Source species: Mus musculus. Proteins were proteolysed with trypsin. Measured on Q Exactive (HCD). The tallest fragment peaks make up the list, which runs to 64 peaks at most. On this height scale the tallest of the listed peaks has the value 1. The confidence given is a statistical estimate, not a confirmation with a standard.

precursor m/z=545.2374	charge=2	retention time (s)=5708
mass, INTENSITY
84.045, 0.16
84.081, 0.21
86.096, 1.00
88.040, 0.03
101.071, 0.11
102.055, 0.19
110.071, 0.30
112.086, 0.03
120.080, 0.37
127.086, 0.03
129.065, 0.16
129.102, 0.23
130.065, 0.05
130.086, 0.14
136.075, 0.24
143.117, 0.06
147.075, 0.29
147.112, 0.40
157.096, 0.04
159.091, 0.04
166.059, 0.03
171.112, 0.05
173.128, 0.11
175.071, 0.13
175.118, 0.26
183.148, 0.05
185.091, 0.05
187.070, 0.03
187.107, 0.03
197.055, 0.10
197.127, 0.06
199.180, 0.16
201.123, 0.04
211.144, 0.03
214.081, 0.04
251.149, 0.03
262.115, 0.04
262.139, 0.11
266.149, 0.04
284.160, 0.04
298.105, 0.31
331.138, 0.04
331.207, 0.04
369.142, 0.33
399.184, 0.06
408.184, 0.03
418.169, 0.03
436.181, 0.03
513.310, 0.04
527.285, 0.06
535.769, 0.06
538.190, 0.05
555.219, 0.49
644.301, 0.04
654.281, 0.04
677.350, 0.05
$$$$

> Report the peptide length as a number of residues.
10 residues in total.

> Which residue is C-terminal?
Lysine [K].

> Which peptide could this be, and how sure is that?
SSGGFVWAC[Trioxidation]K
Confidence in the match: very likely, 90%
Alternative assignments: none

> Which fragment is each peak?
147.112: y1 | 298.105: y2 | 369.142: y3 | 555.219: y4 | 654.281: y5 | 175.071: b2 | 436.181: b5 | 129.102: y1-H2O | 130.086: y1-NH3 | 538.190: y4-NH3 | 214.081: b3-H2O | 418.169: b5-H2O | 147.075: a2 | 408.184: a5 | 262.115: internal GGF | 84.081: imm(K-NH3) | 120.080: imm(F) | 159.091: imm(W)